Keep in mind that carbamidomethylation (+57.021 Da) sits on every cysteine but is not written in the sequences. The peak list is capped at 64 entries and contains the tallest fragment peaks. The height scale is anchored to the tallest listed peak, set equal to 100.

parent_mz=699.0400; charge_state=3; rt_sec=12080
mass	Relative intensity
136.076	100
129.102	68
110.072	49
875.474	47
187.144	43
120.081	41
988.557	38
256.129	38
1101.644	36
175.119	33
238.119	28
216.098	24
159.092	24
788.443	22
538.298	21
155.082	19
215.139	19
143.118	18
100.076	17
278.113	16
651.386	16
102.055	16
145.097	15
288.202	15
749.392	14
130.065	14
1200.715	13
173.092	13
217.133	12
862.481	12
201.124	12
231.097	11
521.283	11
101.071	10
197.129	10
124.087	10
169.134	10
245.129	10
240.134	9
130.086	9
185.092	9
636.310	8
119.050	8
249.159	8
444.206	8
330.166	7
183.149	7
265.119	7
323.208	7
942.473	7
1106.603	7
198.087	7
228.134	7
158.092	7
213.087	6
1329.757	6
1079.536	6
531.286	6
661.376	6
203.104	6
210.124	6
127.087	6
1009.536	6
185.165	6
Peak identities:
  175.119 y1 +R
  288.202 y2 +L
  538.298 y4 +SY
  651.386 y5 +L
  788.443 y6 +H
  875.474 y7 +S
  988.557 y8 +L
  1101.644 y9 +L
  1200.715 y10 +V
  1329.757 y11 +E
  173.092 b2 +AT
  158.092 y1-NH3
  155.082 b2-H2O
  256.129 b3-H2O
  145.097 a2
  185.092 int. TT-H2O
  187.144 int. TL-CO
  197.129 int. TL-H2O
  201.124 int. LS
  203.104 int. TT
  213.087 int. TE-H2O
  215.139 int. TL
  231.097 int. TE
  330.166 int. TEV
  102.055 Imm-E
  110.072 Imm-H
  136.076 Imm-Y
Possible peptides:
- ATTLYN(deam)TEVLLSHLSYLR - high
PTMs: deamidation on N6 | Formula: C95H151N23O30 | Protein's organism: Homo sapiens | Observed mass: 2094.098 Da | Residues the ladder does not order: A1-T2, T3-T7, S15-Y16

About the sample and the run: The sample analysed here came from Homo sapiens. Sample conditions: material: peripheral blood mononuclear cells; treatment: inflammatory stimulation plus dexamethasone; extract: nuclear proteins; method: Q Exactive LC-MS/MS. Peptides were produced with trypsin as the protease. Fragmentation | HCD.